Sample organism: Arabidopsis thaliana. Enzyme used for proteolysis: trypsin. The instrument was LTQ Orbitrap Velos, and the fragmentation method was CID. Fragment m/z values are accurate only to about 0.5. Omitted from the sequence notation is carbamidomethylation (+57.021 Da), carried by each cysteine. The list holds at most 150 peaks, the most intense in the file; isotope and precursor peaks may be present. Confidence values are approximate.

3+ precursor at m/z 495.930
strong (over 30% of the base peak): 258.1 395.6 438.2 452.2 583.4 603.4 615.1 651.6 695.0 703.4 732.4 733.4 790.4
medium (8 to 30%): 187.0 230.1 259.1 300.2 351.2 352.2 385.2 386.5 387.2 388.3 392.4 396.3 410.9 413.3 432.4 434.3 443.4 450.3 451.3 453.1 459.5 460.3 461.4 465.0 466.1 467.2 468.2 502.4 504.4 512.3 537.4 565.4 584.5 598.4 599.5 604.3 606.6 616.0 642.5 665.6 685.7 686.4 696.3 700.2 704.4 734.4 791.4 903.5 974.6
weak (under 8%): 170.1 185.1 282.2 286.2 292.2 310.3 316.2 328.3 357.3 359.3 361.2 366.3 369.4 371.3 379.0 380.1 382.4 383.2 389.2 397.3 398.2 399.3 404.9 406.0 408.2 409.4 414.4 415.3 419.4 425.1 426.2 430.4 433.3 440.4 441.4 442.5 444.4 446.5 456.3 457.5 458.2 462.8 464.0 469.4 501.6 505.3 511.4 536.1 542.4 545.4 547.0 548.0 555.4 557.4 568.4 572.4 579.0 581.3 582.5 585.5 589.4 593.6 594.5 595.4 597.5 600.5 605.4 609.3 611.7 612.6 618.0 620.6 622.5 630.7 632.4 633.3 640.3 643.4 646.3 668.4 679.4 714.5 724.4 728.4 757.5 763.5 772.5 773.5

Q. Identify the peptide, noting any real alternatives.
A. PSDLVALSGGHTFGK
ID confidence: 99%

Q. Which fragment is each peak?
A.
y8 790.4
y14^2 695.0
b6 583.4
y7 703.4
y8^2 395.6
y4 452.2
y13^2 651.6
y8 iso1 791.4
b4 413.3
b3 300.2
b7 696.3
b5 512.3
y11^2 537.4
y4 iso1 453.1
y7^2 352.2
y7 iso1 704.4
b6 iso1 584.5
y3 351.2
b8^2 392.4
y9 903.5
y10 974.6
b6-H2O 565.4
y5 589.4
y6 646.3
b4 iso1 414.4
b2 185.1

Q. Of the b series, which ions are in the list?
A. b2, b3, b4, b5, b6, b7 and b8.

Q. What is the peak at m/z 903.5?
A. You are looking at y9 at m/z 903.5, which corresponds to the last 9 residues (LSGGHTFGK), charge 1+.

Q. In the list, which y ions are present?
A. y3, y4, y5, y6, y7, y8, y9, y10, y11, y13 and y14.